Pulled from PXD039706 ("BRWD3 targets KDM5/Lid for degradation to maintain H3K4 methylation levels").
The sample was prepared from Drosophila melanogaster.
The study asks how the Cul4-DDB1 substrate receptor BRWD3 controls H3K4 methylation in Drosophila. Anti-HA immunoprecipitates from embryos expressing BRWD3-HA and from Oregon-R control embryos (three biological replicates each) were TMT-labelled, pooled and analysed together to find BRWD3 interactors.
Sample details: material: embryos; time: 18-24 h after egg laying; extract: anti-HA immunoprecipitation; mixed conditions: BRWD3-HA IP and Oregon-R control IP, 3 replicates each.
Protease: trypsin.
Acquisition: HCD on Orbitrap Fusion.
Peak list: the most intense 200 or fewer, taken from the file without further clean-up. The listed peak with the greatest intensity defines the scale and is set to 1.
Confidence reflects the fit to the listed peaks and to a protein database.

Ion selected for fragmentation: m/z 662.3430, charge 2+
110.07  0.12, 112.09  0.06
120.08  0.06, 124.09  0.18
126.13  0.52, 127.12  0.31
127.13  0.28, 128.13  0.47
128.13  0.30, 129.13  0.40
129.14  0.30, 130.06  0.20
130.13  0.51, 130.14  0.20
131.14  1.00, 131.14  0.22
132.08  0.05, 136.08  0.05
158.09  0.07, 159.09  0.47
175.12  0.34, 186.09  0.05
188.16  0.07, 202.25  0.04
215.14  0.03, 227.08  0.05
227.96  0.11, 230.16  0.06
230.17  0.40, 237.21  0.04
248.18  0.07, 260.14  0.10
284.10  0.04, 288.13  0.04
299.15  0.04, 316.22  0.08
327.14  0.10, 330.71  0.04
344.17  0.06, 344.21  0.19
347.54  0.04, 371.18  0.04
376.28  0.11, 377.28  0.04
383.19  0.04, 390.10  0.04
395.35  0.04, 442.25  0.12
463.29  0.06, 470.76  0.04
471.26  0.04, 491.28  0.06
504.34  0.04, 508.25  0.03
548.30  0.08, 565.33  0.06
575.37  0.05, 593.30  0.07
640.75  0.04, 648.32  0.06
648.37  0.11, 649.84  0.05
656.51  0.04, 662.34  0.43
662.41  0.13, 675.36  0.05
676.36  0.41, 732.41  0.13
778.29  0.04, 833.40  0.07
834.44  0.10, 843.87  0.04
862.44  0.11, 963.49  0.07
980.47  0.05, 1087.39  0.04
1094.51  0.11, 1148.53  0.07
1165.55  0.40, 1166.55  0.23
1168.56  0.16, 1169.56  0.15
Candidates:
1. [+229.1629]-NFGQWTWR - very high, 99%
Chemical formula: C60[13C]4H87N16[15N]O14
Theoretical neutral mass: 1322.6723 Da
Error: -0.6 ppm
Bonds covered: 7 of 7
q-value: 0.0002
Observed mass: 1322.671 Da
Fragment assignments: 175.12 = y1 | 648.32 = y4 | 833.40 = y6 | 980.47 = y7 | 344.21 = b1 | 491.28 = b2 | 548.30 = b3 | 676.36 = b4 | 862.44 = b5 | 963.49 = b6 | 158.09 = y1-NH3 | 344.17 = y2-NH3 | 316.22 = a1 | 463.29 = a2 | 648.37 = a4 | 834.44 = a5 | 662.34 = p++ | 112.09 = immonium R-NH3 | 120.08 = immonium F | 159.09 = immonium W | 230.17 = cleaved tag | 126.13 = reporter | 127.12 = reporter | 127.13 = reporter | 128.13 = reporter | 128.13 = reporter | 129.13 = reporter | 129.14 = reporter | 130.13 = reporter | 130.14 = reporter | 131.14 = reporter | 131.14 = reporter